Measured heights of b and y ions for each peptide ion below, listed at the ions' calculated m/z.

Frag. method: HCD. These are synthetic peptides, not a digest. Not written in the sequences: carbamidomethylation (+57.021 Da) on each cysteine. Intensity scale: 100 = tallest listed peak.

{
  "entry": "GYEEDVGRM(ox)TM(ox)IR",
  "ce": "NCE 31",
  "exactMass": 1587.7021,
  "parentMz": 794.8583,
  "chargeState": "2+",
  "ms2": {"175.119": [42, "y1"],"221.092": [19, "b2"],"288.203": [6, "y2"],"350.135": [12, "b3"],"435.238": [13, "y3"],"479.177": [6, "b4"],"498.260": [100, "y8++"],"536.286": [5, "y4"],"555.773": [15, "y9++"],"594.204": [11, "b5"],"620.295": [13, "y10++"],"683.321": [6, "y5"],"693.273": [6, "b6"],"906.395": [12, "b8"],"1368.625": [6, "y11"],"1414.598": [6, "b12"]}
}

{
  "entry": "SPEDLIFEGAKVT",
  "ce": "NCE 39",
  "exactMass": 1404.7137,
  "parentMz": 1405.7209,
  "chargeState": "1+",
  "ms2": {"185.092": [17, "b2"],"314.135": [18, "b3"],"347.229": [4, "y3"],"429.162": [100, "b4"],"542.246": [46, "b5"],"655.330": [10, "b6"]}
}

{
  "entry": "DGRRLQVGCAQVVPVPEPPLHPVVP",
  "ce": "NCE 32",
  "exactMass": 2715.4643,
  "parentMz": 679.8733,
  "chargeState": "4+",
  "ms2": {"116.071": [34, "y1"],"215.139": [9, "y2"],"243.133": [1, "b4++"],"314.207": [1, "y3"],"348.179": [1, "b9+++"],"371.858": [1, "b10+++"],"411.260": [3, "y4"],"413.238": [5, "b7++"],"414.544": [8, "b11+++"],"428.258": [6, "y8++"],"447.567": [4, "b12+++"],"480.589": [1, "b13+++"],"485.258": [1, "b4"],"512.940": [1, "b14+++"],"521.764": [13, "b9++"],"541.306": [11, "y10++"],"548.319": [3, "y5"],"557.283": [22, "b10++"],"621.312": [87, "b11++"],"670.846": [100, "b12++"],"720.380": [85, "b13++"],"758.456": [2, "y7"],"768.907": [13, "b14++"],"769.411": [12, "b21+++"],"818.441": [44, "b15++"],"825.469": [2, "b7"],"834.785": [1, "b23+++"],"855.509": [29, "y8"],"917.998": [1, "y17++"],"931.489": [7, "b17++"],"1081.604": [15, "y10"],"1085.083": [2, "b20++"],"1277.725": [5, "y12"]}
}

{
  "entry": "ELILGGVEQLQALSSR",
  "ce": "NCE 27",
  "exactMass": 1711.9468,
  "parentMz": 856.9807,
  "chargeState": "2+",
  "ms2": {"175.119": [10, "y1"],"243.134": [61, "b2"],"262.151": [7, "y2"],"349.183": [26, "y3"],"356.218": [60, "b3"],"462.267": [15, "y4"],"469.302": [11, "b4"],"526.324": [5, "b5"],"533.304": [21, "y5"],"583.345": [8, "b6"],"622.833": [4, "y12++"],"661.363": [20, "y6"],"679.375": [31, "y13++"],"682.413": [10, "b7"],"735.917": [13, "y14++"],"774.447": [19, "y7"],"902.505": [22, "y8"],"939.515": [5, "b9"],"1031.548": [53, "y9"],"1052.599": [5, "b10"],"1130.616": [15, "y10"],"1187.638": [38, "y11"],"1244.659": [100, "y12"],"1357.743": [41, "y13"]}
}

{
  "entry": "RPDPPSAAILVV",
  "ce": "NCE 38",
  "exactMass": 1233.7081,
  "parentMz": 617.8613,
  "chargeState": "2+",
  "ms2": {"118.086": [2, "y1"],"217.155": [13, "y2"],"254.161": [7, "b2"],"325.666": [1, "b6++"],"361.185": [8, "b7++"],"369.188": [79, "b3"],"396.704": [18, "b8++"],"453.246": [3, "b9++"],"466.241": [1, "b4"],"509.788": [1, "b10++"],"721.363": [30, "b7"],"792.400": [100, "b8"],"905.484": [64, "b9"],"1018.568": [21, "b10"],"1117.636": [1, "b11"]}
}

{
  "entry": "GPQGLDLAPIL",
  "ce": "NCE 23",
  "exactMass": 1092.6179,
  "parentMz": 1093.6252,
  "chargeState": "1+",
  "ms2": {"283.140": [2, "b3"],"340.162": [1, "b4"],"342.239": [6, "y3"],"413.276": [2, "y4"],"453.246": [4, "b5"],"526.360": [1, "y5"],"568.273": [10, "b6"],"681.357": [16, "b7"],"752.394": [100, "b8"],"754.471": [1, "y7"],"811.492": [1, "y8"],"849.446": [2, "b9"],"939.551": [1, "y9"],"962.531": [14, "b10"],"1036.604": [1, "y10"]}
}

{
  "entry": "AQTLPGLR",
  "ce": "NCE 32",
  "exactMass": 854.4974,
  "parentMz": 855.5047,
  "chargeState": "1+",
  "ms2": {"175.119": [97, "y1"],"200.103": [10, "b2"],"288.203": [7, "y2"],"301.151": [39, "b3"],"414.235": [20, "b4"],"442.277": [100, "y4"],"555.361": [27, "y5"],"568.309": [8, "b6"],"656.409": [10, "y6"],"681.393": [19, "b7"]}
}

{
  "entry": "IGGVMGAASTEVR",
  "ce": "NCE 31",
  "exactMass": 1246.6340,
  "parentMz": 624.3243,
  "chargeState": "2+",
  "ms2": {"171.113": [11, "b2"],"175.119": [7, "y1"],"228.134": [49, "b3"],"274.187": [12, "y2"],"327.203": [28, "b4"],"395.706": [1, "y8++"],"403.230": [2, "y3"],"458.243": [4, "b5"],"461.227": [8, "y9++"],"504.278": [6, "y4"],"510.761": [1, "y10++"],"515.265": [1, "b6"],"539.271": [1, "y11++"],"567.782": [1, "y12++"],"586.302": [2, "b7"],"591.310": [20, "y5"],"657.339": [1, "b8"],"662.347": [32, "y6"],"733.384": [20, "y7"],"744.371": [1, "b9"],"790.405": [100, "y8"],"921.446": [87, "y9"],"1020.514": [3, "y10"],"1077.536": [6, "y11"],"1134.557": [15, "y12"]}
}

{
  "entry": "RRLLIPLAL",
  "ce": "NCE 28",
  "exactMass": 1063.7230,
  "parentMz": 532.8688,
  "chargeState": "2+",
  "ms2": {"132.102": [8, "y1"],"203.139": [19, "y2"],"313.210": [2, "b2"],"326.734": [15, "b5++"],"375.261": [21, "b6++"],"413.276": [41, "y4"],"426.294": [2, "b3"],"431.803": [68, "b7++"],"467.321": [100, "b8++"],"526.360": [4, "y5"],"539.378": [4, "b4"],"652.462": [25, "b5"],"862.599": [9, "b7"],"908.629": [2, "y8"],"933.636": [3, "b8"]}
}

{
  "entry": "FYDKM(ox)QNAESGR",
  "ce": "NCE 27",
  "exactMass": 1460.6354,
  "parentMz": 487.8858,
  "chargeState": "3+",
  "ms2": {"175.119": [2, "y1"],"232.140": [3, "y2"],"260.130": [1, "y5++"],"311.139": [12, "b2"],"317.151": [1, "y6++"],"319.172": [23, "y3"],"351.152": [1, "b5++"],"381.180": [1, "y7++"],"415.181": [2, "b6++"],"426.166": [3, "b3"],"448.215": [36, "y4"],"454.698": [2, "y8++"],"472.203": [6, "b7++"],"507.721": [5, "b8++"],"518.746": [16, "y9++"],"519.252": [33, "y5"],"554.261": [1, "b4"],"572.242": [1, "b9++"],"576.259": [100, "y10++"],"633.295": [12, "y6"],"644.269": [1, "b11++"],"657.791": [56, "y11++"],"701.296": [1, "b5"],"761.354": [6, "y7"],"829.355": [3, "b6"],"908.389": [6, "y8"],"943.398": [1, "b7"],"1014.435": [1, "b8"]}
}

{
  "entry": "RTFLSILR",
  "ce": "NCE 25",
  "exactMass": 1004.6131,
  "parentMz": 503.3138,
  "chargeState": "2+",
  "ms2": {"175.119": [99, "y1"],"258.156": [5, "b2"],"288.203": [5, "y2"],"359.716": [3, "b6++"],"416.258": [4, "b7++"],"518.309": [8, "b4"],"601.403": [5, "y5"],"605.341": [12, "b5"],"718.425": [48, "b6"],"748.472": [16, "y6"],"831.509": [100, "b7"],"849.519": [53, "y7"]}
}

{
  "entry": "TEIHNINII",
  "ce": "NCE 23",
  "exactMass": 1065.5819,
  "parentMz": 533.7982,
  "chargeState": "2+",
  "ms2": {"132.102": [26, "y1"],"231.098": [6, "b2"],"245.186": [16, "y2"],"354.687": [2, "b6++"],"359.229": [2, "y3"],"411.709": [51, "b7++"],"468.251": [29, "b8++"],"481.241": [2, "b4"],"595.283": [4, "b5"],"708.367": [16, "b6"],"822.410": [100, "b7"],"836.499": [3, "y7"],"935.495": [52, "b8"]}
}

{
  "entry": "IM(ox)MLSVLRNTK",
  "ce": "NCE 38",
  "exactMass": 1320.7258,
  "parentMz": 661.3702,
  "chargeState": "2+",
  "ms2": {"147.113": [63, "y1"],"261.127": [77, "b2"],"392.167": [32, "b3"],"518.305": [8, "y4"],"730.457": [10, "y6"],"817.489": [82, "y7"],"930.573": [50, "y8"],"1061.614": [100, "y9"]}
}

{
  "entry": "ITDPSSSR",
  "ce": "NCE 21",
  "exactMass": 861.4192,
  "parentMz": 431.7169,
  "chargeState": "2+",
  "ms2": {"215.139": [48, "b2"],"324.651": [12, "y6++"],"330.166": [14, "b3"],"533.268": [92, "y5"],"648.295": [100, "y6"],"749.342": [34, "y7"]}
}